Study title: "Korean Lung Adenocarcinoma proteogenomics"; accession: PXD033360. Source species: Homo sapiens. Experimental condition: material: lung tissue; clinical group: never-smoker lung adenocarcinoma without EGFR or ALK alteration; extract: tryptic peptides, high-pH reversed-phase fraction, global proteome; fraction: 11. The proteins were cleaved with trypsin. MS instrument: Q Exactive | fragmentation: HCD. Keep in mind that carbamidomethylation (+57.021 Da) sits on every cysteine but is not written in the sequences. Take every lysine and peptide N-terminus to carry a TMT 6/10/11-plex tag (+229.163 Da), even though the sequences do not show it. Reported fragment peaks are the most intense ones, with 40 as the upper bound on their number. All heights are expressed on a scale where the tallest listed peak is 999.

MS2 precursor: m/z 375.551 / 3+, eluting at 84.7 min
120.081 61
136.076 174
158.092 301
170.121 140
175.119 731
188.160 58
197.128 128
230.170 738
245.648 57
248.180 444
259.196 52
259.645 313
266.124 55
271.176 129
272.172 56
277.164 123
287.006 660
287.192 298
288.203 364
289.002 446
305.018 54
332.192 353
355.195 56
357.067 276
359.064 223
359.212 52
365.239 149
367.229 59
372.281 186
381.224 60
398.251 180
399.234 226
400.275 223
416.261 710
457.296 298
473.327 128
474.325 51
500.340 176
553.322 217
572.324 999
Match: GLGDHQLR (prob. 0.99)
Theoretical neutral mass: 1123.6301 Da | Measured neutral mass: 1123.631 Da | Order not fixed by the main ion series: none
Annotated peaks: 158.092 [y1-NH3], 175.119 [y1], 230.170 [whole tag], 259.196 [a1], 266.124 [internal HQ], 271.176 [y2-NH3], 277.164 [y4++], 287.192 [b1], 288.203 [y2], 355.195 [b5++], 372.281 [a2], 398.251 [y3-H2O], 399.234 [y3-NH3], 400.275 [b2], 416.261 [y3], 457.296 [b3], 553.322 [y4], 572.324 [b4]